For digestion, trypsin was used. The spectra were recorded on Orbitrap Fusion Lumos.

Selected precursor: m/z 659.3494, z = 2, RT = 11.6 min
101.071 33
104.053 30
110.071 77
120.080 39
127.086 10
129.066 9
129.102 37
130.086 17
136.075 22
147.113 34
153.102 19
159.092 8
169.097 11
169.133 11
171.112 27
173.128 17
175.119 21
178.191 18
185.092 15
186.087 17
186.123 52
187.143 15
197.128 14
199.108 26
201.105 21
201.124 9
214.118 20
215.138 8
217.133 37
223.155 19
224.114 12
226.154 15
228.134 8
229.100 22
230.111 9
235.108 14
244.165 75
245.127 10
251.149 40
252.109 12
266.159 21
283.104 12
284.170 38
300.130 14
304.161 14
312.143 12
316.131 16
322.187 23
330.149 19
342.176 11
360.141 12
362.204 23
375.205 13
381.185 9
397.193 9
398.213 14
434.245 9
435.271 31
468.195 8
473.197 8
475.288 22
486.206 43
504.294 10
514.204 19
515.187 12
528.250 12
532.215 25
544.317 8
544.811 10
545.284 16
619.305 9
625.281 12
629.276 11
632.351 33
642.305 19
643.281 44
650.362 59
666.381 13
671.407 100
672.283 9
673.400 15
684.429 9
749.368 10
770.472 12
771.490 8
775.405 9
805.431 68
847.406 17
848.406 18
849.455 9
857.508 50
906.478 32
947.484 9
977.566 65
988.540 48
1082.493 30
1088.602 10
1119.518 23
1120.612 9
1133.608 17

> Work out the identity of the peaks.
{"147.113": "y1 +K", "362.204": "y3 +NT", "475.288": "y4 +L", "671.407": "y6 +PV", "770.472": "y7 +V", "857.508": "y8 +S", "988.540": "y9 +M", "199.108": "b2 +TP", "330.149": "b3 +M", "129.102": "y1-H2O", "130.086": "y1-NH3", "629.276": "b6-H2O", "171.112": "a2", "104.053": "imm(M)"}

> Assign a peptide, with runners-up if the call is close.
TPMMSVPVLNTK, 99%
Further peaks fit a co-eluting peptide: HLALSQPFSFTQQDMPK/3 at m/z 659.00, with y2 244.165, b2 251.149, b3 322.187, y3 375.205, b4 435.271, b6 650.362